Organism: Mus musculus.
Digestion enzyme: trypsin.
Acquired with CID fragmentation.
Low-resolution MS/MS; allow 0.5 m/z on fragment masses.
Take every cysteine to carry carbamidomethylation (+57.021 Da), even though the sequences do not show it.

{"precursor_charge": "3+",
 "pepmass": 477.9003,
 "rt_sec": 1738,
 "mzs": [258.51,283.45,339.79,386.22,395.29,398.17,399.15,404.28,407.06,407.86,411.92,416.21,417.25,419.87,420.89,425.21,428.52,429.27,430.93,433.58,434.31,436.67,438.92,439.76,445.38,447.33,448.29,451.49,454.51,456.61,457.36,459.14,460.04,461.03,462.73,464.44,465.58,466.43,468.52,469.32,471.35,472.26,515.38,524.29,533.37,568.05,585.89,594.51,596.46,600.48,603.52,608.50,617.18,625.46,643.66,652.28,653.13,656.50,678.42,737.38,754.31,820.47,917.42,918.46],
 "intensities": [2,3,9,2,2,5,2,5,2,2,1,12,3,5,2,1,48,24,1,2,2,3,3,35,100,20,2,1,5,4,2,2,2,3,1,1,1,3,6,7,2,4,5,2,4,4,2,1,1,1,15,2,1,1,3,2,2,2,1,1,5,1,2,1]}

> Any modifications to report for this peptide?
Yes, the following: phosphorylation on S3.

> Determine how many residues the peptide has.
Residue count: 11.

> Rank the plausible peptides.
1. KAS[Phospho]EEEYVIRK	confident

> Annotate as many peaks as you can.
339.79 y5++
398.17 b4-H3PO4
404.28 y6++
416.21 y3
417.25 y3 13C
445.38 precursor-H3PO4+++
515.38 y4
533.37 y8++
568.05 y9-H3PO4++
603.52 y10-H3PO4++
754.31 b6
917.42 b7